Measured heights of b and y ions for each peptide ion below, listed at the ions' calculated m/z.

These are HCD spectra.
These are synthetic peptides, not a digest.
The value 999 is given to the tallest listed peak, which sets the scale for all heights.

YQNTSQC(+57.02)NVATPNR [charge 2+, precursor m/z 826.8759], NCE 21
- (175.119,25) y(1)
- (292.129,255) b(2)
- (386.209,999) y(7)^2
- (386.215,999) y(3)
- (406.172,81) b(3)
- (487.262,484) y(4)
- (507.220,97) b(4)
- (558.299,354) y(5)
- (594.252,41) b(5)
- (657.368,54) y(6)
- (681.315,146) y(12)^2
- (722.310,46) b(6)
- (745.344,55) y(13)^2
- (771.411,71) y(7)
- (882.341,27) b(7)
- (931.441,163) y(8)
- (996.384,30) b(8)
- (1059.500,115) y(9)
- (1095.452,150) b(9)
- (1146.532,174) y(10)
- (1166.490,176) b(10)
- (1247.580,96) y(11)
- (1267.537,325) b(11)
- (1361.623,187) y(12)
- (1478.633,16) b(13)

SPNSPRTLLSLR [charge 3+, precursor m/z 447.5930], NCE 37
- (175.119,279) y(1)
- (185.092,81) b(2)
- (188.121,3) y(3)^2
- (244.663,2) y(4)^2
- (288.203,32) y(2)
- (299.135,25) b(3)
- (375.235,144) y(3)
- (386.167,4) b(4)
- (427.230,4) b(8)^2
- (429.780,21) y(7)^2
- (478.306,231) y(8)^2
- (483.772,4) b(9)^2
- (488.319,129) y(4)
- (521.822,383) y(9)^2
- (578.844,999) y(10)^2
- (583.830,14) b(11)^2
- (601.403,60) y(5)
- (627.370,164) y(11)^2
- (702.451,104) y(6)
- (740.369,3) b(7)
- (853.453,6) b(8)
- (966.537,10) b(9)

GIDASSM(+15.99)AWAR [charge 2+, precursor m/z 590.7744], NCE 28
- (171.113,380) b(2)
- (175.119,143) y(1)
- (246.156,239) y(2)
- (286.140,739) b(3)
- (325.658,12) y(5)^2
- (357.177,148) b(4)
- (369.174,33) y(6)^2
- (412.690,97) y(7)^2
- (432.235,180) y(3)
- (444.209,85) b(5)
- (448.208,48) y(8)^2
- (503.272,234) y(4)
- (505.722,64) y(9)^2
- (531.241,13) b(6)
- (650.308,193) y(5)
- (737.340,544) y(6)
- (824.372,849) y(7)
- (895.409,391) y(8)
- (935.393,18) b(9)
- (1010.436,999) y(9)

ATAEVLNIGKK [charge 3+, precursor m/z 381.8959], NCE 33
- (147.113,438) y(1)
- (173.092,999) b(2)
- (275.208,181) y(2)
- (332.229,466) y(3)
- (336.724,52) y(6)^2
- (373.172,81) b(4)
- (386.258,56) y(7)^2
- (445.313,327) y(4)
- (559.356,462) y(5)
- (672.440,646) y(6)
- (771.509,465) y(7)
- (900.551,225) y(8)

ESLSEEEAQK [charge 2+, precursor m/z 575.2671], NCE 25
- (147.113,163) y(1)
- (217.082,239) b(2)
- (275.171,76) y(2)
- (330.166,55) b(3)
- (346.208,138) y(3)
- (367.172,7) y(6)^2
- (410.688,146) y(7)^2
- (417.198,33) b(4)
- (467.230,239) y(8)^2
- (475.251,200) y(4)
- (510.746,30) y(9)^2
- (546.241,9) b(5)
- (604.294,526) y(5)
- (675.283,9) b(6)
- (733.336,507) y(6)
- (804.326,13) b(7)
- (820.368,999) y(7)
- (875.363,9) b(8)
- (933.452,238) y(8)
- (1003.421,11) b(9)
- (1020.484,40) y(9)

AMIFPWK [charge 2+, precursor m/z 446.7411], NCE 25
- (147.113,35) y(1)
- (203.085,478) b(2)
- (289.160,2) y(4)^2
- (316.169,109) b(3)
- (333.192,59) y(2)
- (345.702,48) y(5)^2
- (411.223,55) y(6)^2
- (430.245,830) y(3)
- (463.237,7) b(4)
- (560.290,15) b(5)
- (577.313,625) y(4)
- (690.397,999) y(5)
- (821.438,87) y(6)

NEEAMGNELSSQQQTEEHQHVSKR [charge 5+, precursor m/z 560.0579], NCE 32
- (175.119,231) y(1)
- (244.093,456) b(2)
- (303.214,42) y(2)
- (313.690,61) y(5)^2
- (373.135,283) b(3)
- (390.246,259) y(3)
- (444.173,476) b(4)
- (446.249,192) y(7)^2
- (489.314,101) y(4)
- (510.770,213) y(8)^2
- (545.605,113) y(13)^3
- (574.615,137) y(14)^3
- (575.213,120) b(5)
- (575.292,308) y(9)^2
- (603.626,307) y(15)^3
- (625.815,999) y(10)^2
- (632.234,124) b(6)
- (641.321,62) y(16)^3
- (689.845,371) y(11)^2
- (753.874,522) y(12)^2
- (817.903,169) y(13)^2
- (861.419,175) y(14)^2
- (875.320,266) b(8)
- (891.491,96) y(7)
- (904.935,279) y(15)^2

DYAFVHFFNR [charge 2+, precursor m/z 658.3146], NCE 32
- (175.119,90) y(1)
- (279.098,755) b(2)
- (289.162,59) y(2)
- (350.135,910) b(3)
- (360.682,472) y(5)^2
- (410.217,123) y(6)^2
- (436.230,208) y(3)
- (483.751,179) y(7)^2
- (497.203,173) b(4)
- (519.269,230) y(8)^2
- (583.299,531) y(4)
- (596.271,33) b(5)
- (600.801,83) y(9)^2
- (720.358,999) y(5)
- (733.330,51) b(6)
- (819.426,469) y(6)
- (880.399,17) b(7)
- (966.494,305) y(7)
- (1027.467,7) b(8)
- (1037.532,208) y(8)
- (1141.510,5) b(9)
- (1200.595,2) y(9)

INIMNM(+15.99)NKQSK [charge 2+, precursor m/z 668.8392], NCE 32
- (147.113,137) y(1)
- (228.134,999) b(2)
- (234.145,210) y(2)
- (341.218,215) b(3)
- (433.213,78) y(7)^2
- (498.734,89) y(8)^2
- (555.276,223) y(9)^2
- (612.297,240) y(10)^2
- (865.420,236) y(7)
- (996.460,340) y(8)
- (1109.544,81) y(9)

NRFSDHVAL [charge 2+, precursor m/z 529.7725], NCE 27
- (132.102,24) y(1)
- (203.139,48) y(2)
- (302.207,19) y(3)
- (379.172,999) b(6)^2
- (428.707,564) b(7)^2
- (439.266,10) y(4)
- (464.225,518) b(8)^2
- (620.279,137) b(5)
- (757.338,367) b(6)
- (856.406,45) b(7)

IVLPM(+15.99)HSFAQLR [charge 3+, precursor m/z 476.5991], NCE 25
- (175.119,12) y(1)
- (213.160,332) b(2)
- (288.203,6) y(2)
- (326.244,24) b(3)
- (354.199,2) b(6)^2
- (397.715,2) b(7)^2
- (416.262,10) y(3)
- (429.733,37) y(7)^2
- (471.249,13) b(8)^2
- (487.299,22) y(4)
- (503.250,79) y(8)^2
- (551.777,904) y(9)^2
- (608.319,999) y(10)^2
- (634.367,38) y(5)
- (657.853,149) y(11)^2
- (707.391,1) b(6)
- (721.399,60) y(6)
- (858.458,75) y(7)
- (941.491,7) b(8)
- (1005.493,15) y(8)
- (1102.546,11) y(9)

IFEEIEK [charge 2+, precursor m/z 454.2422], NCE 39
- (147.113,999) y(1)
- (261.160,108) b(2)
- (276.155,527) y(2)
- (389.239,325) y(3)
- (518.282,202) y(4)
- (519.245,119) b(4)
- (647.325,323) y(5)
- (794.393,306) y(6)

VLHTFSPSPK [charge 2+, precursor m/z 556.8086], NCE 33
- (147.113,295) y(1)
- (213.160,62) b(2)
- (244.166,946) y(2)
- (331.198,85) y(3)
- (350.219,450) b(3)
- (428.250,340) y(4)
- (450.732,950) y(8)^2
- (507.274,124) y(9)^2
- (515.282,242) y(5)
- (598.335,51) b(5)
- (662.351,415) y(6)
- (685.367,93) b(6)
- (763.398,999) y(7)
- (869.452,64) b(8)
- (900.457,471) y(8)
- (1013.541,36) y(9)

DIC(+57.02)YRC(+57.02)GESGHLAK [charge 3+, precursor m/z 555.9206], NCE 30
- (147.113,45) y(1)
- (218.150,46) y(2)
- (229.118,74) b(2)
- (306.677,14) y(6)^2
- (331.234,33) y(3)
- (354.660,4) b(5)^2
- (389.149,26) b(3)
- (468.293,6) y(4)
- (525.314,18) y(5)
- (557.775,63) y(10)^2
- (612.346,50) y(6)
- (639.306,227) y(11)^2
- (668.264,21) b(11)^2
- (708.313,7) b(5)
- (719.322,999) y(12)^2
- (724.806,6) b(12)^2
- (775.864,9) y(13)^2
- (798.410,13) y(8)
- (958.441,7) y(9)
- (1054.408,6) b(8)